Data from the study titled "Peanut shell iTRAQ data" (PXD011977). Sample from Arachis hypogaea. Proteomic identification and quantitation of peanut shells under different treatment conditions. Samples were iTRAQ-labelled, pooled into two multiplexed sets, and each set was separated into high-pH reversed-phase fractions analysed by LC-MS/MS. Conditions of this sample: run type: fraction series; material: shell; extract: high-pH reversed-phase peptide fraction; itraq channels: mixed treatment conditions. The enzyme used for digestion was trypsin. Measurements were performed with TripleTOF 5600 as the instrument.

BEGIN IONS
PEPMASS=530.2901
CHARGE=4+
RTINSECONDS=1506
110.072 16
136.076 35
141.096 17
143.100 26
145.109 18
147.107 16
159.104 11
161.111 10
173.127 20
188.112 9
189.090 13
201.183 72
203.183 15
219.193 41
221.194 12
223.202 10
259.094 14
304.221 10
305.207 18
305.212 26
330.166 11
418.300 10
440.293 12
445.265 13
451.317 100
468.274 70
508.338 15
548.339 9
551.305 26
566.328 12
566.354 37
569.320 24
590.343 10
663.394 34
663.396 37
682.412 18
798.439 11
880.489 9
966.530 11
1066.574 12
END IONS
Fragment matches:
451.317  y1
663.396  y3
468.274  b1
569.320  b2
682.412  b3
548.339  y2-H2O
551.305  b2-H2O
1066.574  b7-H2O
259.094  int. EE
330.166  int. TLN(deam)
136.076  immonium Y
305.212  intact tag
Possible peptides:
1) (itraq8)-YTLN(deam)TVSLEEPDK(itraq8)	80%
2) (itraq8)-YTLNTVSLEEPDK(itraq8) at M+1	5%
A deamidated peptide is hard to tell from a heavier isotope of the unmodified one.